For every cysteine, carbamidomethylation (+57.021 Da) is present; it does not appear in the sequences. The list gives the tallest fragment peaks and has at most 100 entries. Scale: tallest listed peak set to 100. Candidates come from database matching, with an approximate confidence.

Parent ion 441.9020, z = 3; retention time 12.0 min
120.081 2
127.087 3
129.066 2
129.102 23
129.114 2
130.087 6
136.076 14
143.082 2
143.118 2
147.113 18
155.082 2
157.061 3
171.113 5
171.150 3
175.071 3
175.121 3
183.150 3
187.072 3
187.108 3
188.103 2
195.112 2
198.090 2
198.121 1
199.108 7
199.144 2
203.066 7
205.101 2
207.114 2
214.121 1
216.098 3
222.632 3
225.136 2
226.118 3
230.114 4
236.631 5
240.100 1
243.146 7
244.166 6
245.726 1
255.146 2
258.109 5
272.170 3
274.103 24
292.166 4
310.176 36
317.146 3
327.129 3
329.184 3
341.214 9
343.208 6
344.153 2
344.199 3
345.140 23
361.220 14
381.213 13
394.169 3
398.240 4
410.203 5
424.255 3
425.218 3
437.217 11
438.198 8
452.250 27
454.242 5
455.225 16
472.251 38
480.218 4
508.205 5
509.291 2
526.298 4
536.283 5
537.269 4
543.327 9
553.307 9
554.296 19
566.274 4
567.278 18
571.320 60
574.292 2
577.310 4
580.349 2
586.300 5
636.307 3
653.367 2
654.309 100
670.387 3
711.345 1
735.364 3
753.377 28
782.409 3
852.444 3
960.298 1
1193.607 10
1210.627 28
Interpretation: KNTQVVSDAAYK (high, 99%)
Modified residues: none; Chemical formula: C57H94N16O20; Calculated monoisotopic mass: 1322.6830 Da; Error: +0.9 ppm; Explained intensity: 71%; Bond coverage: 9 of 11; Protein: Nebulette (NEBL, O76041); Location: 811-822; Organism: Homo sapiens; Observed mass: 1322.684 Da
Annotated peaks:
y1-H2O 129.102
y1-NH3 130.087
Y immonium 136.076
int AA 143.082
y1 147.113
int VV-CO 171.150
int SD-CO 175.071
int DA 187.072
int VS 187.108
int NT-CO 188.103
int VV 199.144
int SD 203.066
int NT 216.098
b2-H2O 225.136
b2-NH3 226.118
int TQ 230.114
b4++ 236.631
b2 243.146
int DAA 258.109
int SDA 274.103
y2-H2O 292.166
y2 310.176
int TQV 329.184
int SDAA 345.140
y3 381.213
y4 452.250
b4-H2O 454.242
b4-NH3 455.225
b4 472.251
a5 543.327
b5-H2O 553.307
b5-NH3 554.296
y5 567.278
b5 571.320
b6-NH3 653.367
y6 654.309
b6 670.387
y7-H2O 735.364
y7 753.377
y8 852.444

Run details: Material from Homo sapiens was analysed. The study compares the glomerular proteome of two forms of C3 glomerulopathy, dense deposit disease and C3 glomerulonephritis, to explain why deposits appear dense only in dense deposit disease. Glomeruli were laser-microdissected from kidney biopsies of patient cases and controls and analysed by label-free LC-MS/MS. The sample: material: laser-microdissected glomeruli (FFPE kidney biopsy). Proteins were cut into peptides with trypsin.